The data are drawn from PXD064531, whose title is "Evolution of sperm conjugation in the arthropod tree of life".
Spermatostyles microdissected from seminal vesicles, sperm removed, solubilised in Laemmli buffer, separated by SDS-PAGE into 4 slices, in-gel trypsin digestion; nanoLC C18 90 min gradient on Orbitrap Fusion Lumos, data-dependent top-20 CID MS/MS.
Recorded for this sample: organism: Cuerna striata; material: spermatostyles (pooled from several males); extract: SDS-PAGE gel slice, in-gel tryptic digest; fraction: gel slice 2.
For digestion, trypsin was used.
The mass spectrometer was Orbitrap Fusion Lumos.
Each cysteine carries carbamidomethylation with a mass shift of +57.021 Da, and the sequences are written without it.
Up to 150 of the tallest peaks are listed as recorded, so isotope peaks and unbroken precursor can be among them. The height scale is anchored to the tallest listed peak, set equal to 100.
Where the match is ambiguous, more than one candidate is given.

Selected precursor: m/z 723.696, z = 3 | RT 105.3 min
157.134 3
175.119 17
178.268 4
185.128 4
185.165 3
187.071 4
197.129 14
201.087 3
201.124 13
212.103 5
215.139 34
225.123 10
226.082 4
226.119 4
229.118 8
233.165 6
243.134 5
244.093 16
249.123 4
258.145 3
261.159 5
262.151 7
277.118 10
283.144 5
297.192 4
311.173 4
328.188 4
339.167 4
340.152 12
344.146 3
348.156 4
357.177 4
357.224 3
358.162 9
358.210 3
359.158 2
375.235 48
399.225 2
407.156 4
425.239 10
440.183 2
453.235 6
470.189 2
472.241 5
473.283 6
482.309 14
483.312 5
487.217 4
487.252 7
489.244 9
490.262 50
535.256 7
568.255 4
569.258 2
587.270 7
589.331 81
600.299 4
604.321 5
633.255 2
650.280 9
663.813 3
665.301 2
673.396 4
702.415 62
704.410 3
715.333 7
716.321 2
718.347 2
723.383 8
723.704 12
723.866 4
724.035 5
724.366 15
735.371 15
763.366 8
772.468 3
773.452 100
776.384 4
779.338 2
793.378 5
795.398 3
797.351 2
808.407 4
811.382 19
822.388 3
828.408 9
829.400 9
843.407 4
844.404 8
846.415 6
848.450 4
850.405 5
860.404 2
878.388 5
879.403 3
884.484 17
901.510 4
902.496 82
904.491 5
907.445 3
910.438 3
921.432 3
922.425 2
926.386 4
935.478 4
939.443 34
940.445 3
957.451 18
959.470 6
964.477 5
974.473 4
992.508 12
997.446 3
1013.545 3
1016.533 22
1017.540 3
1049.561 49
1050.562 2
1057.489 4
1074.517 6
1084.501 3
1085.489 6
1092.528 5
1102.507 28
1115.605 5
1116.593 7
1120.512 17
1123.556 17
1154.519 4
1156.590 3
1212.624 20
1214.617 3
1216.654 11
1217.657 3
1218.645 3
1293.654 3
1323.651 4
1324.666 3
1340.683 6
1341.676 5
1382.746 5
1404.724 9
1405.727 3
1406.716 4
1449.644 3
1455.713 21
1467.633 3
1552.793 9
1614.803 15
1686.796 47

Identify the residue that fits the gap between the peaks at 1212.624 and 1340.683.
Spacing 128.059 -> glutamine (Q), residue mass 128.059.

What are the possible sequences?
1. ELDIDKDQYFEALVDLSR [99%]

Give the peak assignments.
  157.134 int(AL-28)
  175.119 y1
  185.128 int(AL)
  201.087 int(EA)
  201.124 int(LS)
  215.139 a2
  225.123 b2-18
  229.118 int(LD)
  243.134 b2
  244.093 int(DQ)
  249.123 int(FE-28)
  262.151 y2
  277.118 int(FE)
  328.188 int(LVD)
  340.152 b3-18
  344.146 int(DID)
  348.156 int(FEA)
  357.224 y3-18
  358.162 b3
  358.210 y3-17
  359.158 int(DKD)
  375.235 y3
  399.225 int(ALVD)
  407.156 int(DQY)
  440.183 int(YFE)
  453.235 b4-18
  472.241 int(DIDK)
  487.217 int(DKDQ)
  490.262 y4
  589.331 y5
  702.415 y6
  773.452 y7
  811.382 b7-18
  829.400 b7
  884.484 y8-18
  902.496 y8
  939.443 b8-18
  940.445 b8-18+i
  957.451 b8
  1049.561 y9
  1050.562 y9+i
  1092.528 a9
  1102.507 b9-18
  1120.512 b9
  1212.624 y10
  1323.651 y11-17
  1324.666 y11-17+i
  1340.683 y11
  1341.676 y11+i
  1449.644 b12-18
  1455.713 y12